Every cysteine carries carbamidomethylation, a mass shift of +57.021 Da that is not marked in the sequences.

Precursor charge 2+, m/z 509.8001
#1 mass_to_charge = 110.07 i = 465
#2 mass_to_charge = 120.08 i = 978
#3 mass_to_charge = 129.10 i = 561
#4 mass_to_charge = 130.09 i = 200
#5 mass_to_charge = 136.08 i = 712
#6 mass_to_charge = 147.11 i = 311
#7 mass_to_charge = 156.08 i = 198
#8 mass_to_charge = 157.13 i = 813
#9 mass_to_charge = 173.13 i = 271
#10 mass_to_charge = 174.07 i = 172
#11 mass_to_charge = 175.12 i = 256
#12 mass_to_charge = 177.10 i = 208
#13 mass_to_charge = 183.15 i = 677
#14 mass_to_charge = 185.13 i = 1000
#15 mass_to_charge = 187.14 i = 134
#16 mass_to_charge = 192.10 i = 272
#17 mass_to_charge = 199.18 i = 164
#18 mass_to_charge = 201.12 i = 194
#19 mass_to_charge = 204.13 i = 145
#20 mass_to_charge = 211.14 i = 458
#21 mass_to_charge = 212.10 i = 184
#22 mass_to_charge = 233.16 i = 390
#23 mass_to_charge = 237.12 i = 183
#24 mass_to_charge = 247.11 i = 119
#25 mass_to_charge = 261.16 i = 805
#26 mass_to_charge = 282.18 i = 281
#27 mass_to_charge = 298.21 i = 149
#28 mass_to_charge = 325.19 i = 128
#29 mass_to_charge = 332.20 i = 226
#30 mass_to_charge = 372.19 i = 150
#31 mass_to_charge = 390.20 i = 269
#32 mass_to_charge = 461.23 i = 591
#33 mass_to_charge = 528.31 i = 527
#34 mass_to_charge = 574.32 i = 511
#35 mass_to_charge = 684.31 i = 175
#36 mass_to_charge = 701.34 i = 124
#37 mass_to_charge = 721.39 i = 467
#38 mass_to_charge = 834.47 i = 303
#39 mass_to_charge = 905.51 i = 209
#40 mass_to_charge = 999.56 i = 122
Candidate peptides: {"IALFIAEGGK": "99%"}
Modifications: none
Monoisotopic mass: 1017.5859 Da
Precursor error: -0.2 ppm
Bond coverage: 9 of 9
Precursor neutral mass: 1017.586 Da
Peak assignments: 120.08 -> immonium F; 129.10 -> y1-H2O; 130.09 -> y1-NH3; 147.11 -> y1; 157.13 -> a2; 185.13 -> b2; 204.13 -> y2; 261.16 -> y3; 298.21 -> b3; 332.20 -> internal ALF; 372.19 -> y4-H2O; 390.20 -> y4; 461.23 -> y5; 574.32 -> y6; 721.39 -> y7; 834.47 -> y8; 905.51 -> y9

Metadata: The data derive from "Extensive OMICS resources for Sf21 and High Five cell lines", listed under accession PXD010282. Species in the dataset: Spodoptera frugiperda and Trichoplusia ni. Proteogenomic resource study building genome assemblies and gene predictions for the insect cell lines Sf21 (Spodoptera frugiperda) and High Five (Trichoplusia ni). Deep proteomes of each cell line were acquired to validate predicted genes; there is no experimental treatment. The sample: strain: Sf21; material: cells; extract: tryptic peptides, high pH reversed-phase prefractionated; method: MaxQuant Andromeda peak list, HCD FTMS. Cleaved with trypsin. The peak lists were processed by MaxQuant, which moves fragments of known charge to their 1+ m/z.